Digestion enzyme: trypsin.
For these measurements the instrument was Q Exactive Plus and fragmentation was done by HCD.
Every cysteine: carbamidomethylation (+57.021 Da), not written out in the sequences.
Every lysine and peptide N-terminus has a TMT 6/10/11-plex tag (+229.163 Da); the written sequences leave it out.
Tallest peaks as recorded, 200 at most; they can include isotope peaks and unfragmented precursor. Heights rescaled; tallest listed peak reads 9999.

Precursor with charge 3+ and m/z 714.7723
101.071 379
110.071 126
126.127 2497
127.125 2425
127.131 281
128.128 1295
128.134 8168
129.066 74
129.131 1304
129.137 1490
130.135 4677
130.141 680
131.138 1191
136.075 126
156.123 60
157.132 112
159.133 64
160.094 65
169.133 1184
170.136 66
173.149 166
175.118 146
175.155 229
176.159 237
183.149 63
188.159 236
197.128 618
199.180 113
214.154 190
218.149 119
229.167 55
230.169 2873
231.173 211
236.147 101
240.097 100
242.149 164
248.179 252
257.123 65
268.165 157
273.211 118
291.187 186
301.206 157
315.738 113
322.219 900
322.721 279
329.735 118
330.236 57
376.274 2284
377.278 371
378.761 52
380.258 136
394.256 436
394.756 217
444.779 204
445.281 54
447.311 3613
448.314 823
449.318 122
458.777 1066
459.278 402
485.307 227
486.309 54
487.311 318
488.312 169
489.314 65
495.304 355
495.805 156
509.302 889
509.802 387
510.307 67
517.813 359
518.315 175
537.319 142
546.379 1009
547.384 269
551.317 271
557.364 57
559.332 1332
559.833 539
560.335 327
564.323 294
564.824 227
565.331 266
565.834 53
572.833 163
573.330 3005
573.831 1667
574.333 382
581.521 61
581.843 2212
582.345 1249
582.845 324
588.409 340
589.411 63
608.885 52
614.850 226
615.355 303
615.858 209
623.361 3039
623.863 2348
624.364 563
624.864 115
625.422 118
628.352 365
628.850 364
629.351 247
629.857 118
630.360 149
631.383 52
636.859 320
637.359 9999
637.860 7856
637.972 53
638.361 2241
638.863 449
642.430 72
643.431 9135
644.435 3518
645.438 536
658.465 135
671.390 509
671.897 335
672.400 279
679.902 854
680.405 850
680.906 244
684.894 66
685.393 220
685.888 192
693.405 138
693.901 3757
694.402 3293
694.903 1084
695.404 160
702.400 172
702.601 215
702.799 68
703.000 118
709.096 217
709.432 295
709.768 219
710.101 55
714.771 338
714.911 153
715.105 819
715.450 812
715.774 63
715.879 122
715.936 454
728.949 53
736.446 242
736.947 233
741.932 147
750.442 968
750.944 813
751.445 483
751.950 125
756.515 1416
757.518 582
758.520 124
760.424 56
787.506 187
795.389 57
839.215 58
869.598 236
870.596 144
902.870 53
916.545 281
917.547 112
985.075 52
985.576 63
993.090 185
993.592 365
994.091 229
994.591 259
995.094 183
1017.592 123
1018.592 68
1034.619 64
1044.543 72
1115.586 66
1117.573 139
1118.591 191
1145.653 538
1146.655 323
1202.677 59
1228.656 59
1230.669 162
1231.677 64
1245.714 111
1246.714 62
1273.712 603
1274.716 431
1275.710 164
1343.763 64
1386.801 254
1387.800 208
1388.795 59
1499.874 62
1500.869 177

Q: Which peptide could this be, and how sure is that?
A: AKEETQQIIPVAK, probability 0.99

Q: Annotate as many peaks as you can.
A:
b7^2	637.359
y4	643.431
reporter ion	128.134
b7^2 M+1	637.860
reporter ion	130.135
b8^2	693.901
y2	447.311
y4 M+1	644.435
b8^2 M+1	694.402
b6^2	573.330
cleaved tag	230.169
reporter ion	126.127
reporter ion	127.125
y1	376.274
b7^2 M+2	638.361
b6^2 M+1	573.831
reporter ion	129.137
y5	756.515
reporter ion	129.131
reporter ion	128.128
reporter ion	131.138
internal-PV-CO	169.133
b8^2 M+2	694.903
b4^2	458.777
y3	546.379
b9^2	750.442
y4^2	322.219
b5^2	509.302
y2 M+1	448.314
prec^3 M+1	715.105
b9^2 M+1	750.944
reporter ion	130.141
internal-PV	197.128
b7	1273.712
y5 M+1	757.518
b6	1145.653
y4 M+2	645.438
b9^2 M+2	751.445
b7^2 M+3	638.863
b3^2	394.256
b7 M+1	1274.716
b4^2 M+1	459.278
b5^2 M+1	509.802
b6^2 M+2	574.333
imm Q	101.071
y1 M+1	377.278
b7-H2O^2	628.352
b7-H2O^2 M+1	628.850
prec^3	714.771
b6 M+1	1146.655
prec-NH3^3 M+1	709.432
b6-H2O^2	564.323
reporter ion	127.131
b4	916.545
y4^2 M+1	322.721
y3 M+1	547.384
b6-H2O^2 M+2	565.331
b8	1386.801
b7-H2O^2 M+2	629.351
y6	869.598
b6-H2O^2 M+1	564.824
b8-NH3^2	685.393
prec-NH3^3 M+2	709.768
prec-NH3^3	709.096
b3^2 M+1	394.756
cleaved tag M+1	231.173
b8 M+1	1387.800
internal-QI-CO	214.154
b3	787.506
b7 M+2	1275.710
internal-QI	242.149
b8^2 M+3	695.404
b1	301.206
internal-PVA	268.165
b9-NH3^2	741.932
y6 M+1	870.596
b2	658.465
b9^2 M+3	751.950
y5 M+2	758.520
b5	1017.592
y2 M+2	449.318
a1	273.211
y4-H2O	625.422
b7-H2O^2 M+3	629.857
b2^2	329.735
b4 M+1	917.547
a7	1245.714
b5 M+1	1018.592
b5^2 M+2	510.307
b8-H2O^2	684.894
internal-PV-CO M+1	170.136
internal-QQ	257.123
a7 M+1	1246.714
b9	1499.874
b8 M+2	1388.795
b2^2 M+1	330.236
prec-NH3^3 M+3	710.101
b6-H2O^2 M+3	565.834
y5^2	378.761

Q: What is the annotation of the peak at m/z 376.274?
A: m/z 376.274, ion y1, the last residue (K), charge 1+.

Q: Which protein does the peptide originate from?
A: Granzyme G (Gzmg, P13366), residues 82 to 94 (shared; other genes: 5).

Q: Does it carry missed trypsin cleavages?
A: 1, namely after K2.